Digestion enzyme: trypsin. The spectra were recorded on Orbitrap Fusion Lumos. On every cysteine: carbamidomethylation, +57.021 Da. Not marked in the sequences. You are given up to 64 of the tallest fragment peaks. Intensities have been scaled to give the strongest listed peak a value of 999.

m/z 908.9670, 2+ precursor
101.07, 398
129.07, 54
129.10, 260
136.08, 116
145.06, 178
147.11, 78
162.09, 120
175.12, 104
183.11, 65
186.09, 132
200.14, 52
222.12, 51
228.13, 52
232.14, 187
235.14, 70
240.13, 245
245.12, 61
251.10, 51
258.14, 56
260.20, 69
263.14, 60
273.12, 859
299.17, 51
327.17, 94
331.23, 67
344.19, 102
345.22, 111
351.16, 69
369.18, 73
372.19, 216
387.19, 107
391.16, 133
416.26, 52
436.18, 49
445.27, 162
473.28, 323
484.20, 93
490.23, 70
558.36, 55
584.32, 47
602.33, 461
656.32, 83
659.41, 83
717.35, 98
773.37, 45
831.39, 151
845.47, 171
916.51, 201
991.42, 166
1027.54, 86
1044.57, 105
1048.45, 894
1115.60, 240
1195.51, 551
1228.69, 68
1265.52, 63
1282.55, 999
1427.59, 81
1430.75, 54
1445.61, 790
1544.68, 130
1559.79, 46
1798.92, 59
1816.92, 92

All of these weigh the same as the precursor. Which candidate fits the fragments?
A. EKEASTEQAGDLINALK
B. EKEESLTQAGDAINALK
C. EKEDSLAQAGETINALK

Choose C, EKEDSLAQAGETINALK. Matches (b and y ions) = 9 for A, 9 for B and 16 for C.

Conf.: 99%
Fragment annotation:
- 147.11: y1 +K
- 260.20: y2 +L
- 331.23: y3 +A
- 445.27: y4 +N
- 558.36: y5 +I
- 659.41: y6 +T
- 845.47: y8 +GE
- 916.51: y9 +A
- 1044.57: y10 +Q
- 1115.60: y11 +A
- 1228.69: y12 +L
- 1430.75: y14 +DS
- 1559.79: y15 +E
- 258.14: b2 +EK
- 387.19: b3 +E
- 773.37: b7
- 129.10: y1-H2O
- 1027.54: y10-NH3
- 240.13: b2-H2O
- 369.18: b3-H2O
- 484.20: b4-H2O
- 1816.92: prec
- 101.07: immonium Q
Apparently also in the isolation window: SGQVYSFGCNDEGALGR, charge 2, m/z 908.90; its peaks: b2 145.06, y1 175.12, y2 232.14, b3 273.12, y3 345.22, b4 372.19, y4 416.26, y5 473.28, y6 602.33, y7 717.35, y8 831.39, y9 991.42, y10 1048.45, y11 1195.51, y12 1282.55, y13 1445.61, y14 1544.68